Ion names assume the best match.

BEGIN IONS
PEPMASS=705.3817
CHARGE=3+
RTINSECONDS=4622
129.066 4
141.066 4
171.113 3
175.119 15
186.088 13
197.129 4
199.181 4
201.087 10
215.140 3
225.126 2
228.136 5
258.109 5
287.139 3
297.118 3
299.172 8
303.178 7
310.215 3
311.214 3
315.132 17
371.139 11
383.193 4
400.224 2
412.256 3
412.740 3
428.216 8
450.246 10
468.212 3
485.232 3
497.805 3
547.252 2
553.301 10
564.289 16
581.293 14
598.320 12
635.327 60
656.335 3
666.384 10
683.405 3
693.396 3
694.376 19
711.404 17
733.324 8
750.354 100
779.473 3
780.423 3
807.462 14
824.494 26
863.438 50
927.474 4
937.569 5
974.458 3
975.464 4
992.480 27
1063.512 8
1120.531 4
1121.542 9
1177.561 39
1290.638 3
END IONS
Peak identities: y1+ (175.119), y2+ (303.178), y3+ (450.246), y4+ (564.289), y5+ (635.327), y6+ (750.354), y7+ (863.438), y8+ (992.480), y9+ (1063.512), y10+ (1120.531), y11+ (1177.561), y12+ (1290.638), b2+ (171.113), b6+ (598.320), b7+ (711.404), b8+ (824.494), b9+ (937.569), y6-NH3+ (733.324), b6-NH3+ (581.293), b7-H2O+ (693.396), b7-NH3+ (694.376), b8-NH3+ (807.462), a7+ (683.405), internal-GA (129.066), internal-NA (186.088), internal-AE (201.087), internal-IGG (228.136), internal-GAE (258.109), internal-ENA-H2O (297.118), internal-NAL (299.172), internal-ENA (315.132), internal-NALL (412.256), internal-LENA (428.216)
Rank 1: LGLENALLIGGAEIDANFQR
Conf.: high
Modified residues: none
Monoisotopic mass: 2113.1168 Da
Error: +3.1 ppm
Intensity explained: 84%
Backbone bonds with an ion: 15 of 19
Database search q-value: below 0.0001
Protein match: Large ribosomal subunit protein uL4 (rplD, Q57CQ9)
Taxon: Brucella abortus
Order not shown by the fragments: L1-G2, L3-A6

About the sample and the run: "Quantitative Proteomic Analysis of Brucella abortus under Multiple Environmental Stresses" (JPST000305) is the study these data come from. Taxon: Brucella abortus. The sample was digested using trypsin. Source instrument: Q Exactive.